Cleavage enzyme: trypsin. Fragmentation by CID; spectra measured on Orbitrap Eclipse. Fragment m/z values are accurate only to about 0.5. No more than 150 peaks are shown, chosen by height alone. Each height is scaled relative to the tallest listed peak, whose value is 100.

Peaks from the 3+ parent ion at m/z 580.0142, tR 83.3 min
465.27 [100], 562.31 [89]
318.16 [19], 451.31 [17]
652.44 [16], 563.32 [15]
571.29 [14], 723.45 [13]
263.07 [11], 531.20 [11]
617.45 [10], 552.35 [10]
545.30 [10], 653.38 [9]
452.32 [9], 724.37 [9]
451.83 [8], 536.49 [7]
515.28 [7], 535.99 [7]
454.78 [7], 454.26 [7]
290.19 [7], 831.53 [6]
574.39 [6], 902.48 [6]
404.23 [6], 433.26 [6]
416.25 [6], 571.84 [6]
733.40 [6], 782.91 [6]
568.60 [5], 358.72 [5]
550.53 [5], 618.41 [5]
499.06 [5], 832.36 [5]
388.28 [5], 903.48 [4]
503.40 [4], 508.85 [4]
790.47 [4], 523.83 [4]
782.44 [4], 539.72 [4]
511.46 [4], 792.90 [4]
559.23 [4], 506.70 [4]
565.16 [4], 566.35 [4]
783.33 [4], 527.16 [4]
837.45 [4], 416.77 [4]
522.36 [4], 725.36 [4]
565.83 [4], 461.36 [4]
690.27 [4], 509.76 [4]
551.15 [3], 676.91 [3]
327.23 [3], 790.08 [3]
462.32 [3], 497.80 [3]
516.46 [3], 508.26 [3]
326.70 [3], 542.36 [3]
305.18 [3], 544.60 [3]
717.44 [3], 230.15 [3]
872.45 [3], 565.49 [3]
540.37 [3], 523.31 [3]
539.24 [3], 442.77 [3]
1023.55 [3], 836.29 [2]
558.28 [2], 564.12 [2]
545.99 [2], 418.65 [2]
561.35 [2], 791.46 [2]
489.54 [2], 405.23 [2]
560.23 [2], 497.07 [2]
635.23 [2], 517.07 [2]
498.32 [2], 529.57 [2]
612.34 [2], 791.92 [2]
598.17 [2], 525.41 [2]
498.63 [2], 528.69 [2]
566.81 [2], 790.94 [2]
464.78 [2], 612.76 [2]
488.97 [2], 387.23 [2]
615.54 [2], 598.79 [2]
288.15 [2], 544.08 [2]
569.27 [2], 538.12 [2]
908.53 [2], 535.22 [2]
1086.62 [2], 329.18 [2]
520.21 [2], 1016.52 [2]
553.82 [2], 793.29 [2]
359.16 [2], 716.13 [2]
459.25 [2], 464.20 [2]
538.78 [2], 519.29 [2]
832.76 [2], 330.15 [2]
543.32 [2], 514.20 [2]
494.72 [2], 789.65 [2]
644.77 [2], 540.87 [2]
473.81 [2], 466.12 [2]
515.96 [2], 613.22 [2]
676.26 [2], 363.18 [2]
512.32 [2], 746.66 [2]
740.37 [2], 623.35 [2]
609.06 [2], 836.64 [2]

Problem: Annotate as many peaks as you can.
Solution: y3 (387.23); y4 (515.28); y5 (652.44); y6 (723.45); b1 (404.23); b2 (503.40); b3 (617.45); b5 (831.53); b6 (902.48); b6++ (451.83); y10-H2O++ (552.35); b1 isotope (405.23)

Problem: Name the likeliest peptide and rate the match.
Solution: (tmtpro)-VVNVDALAHQLVR, 0.99

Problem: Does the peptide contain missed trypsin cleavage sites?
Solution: Missed cleavages: none.

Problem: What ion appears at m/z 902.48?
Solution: What appears at m/z 902.48 is b6, namely the first 6 residues (VVNVDA), charge 1+.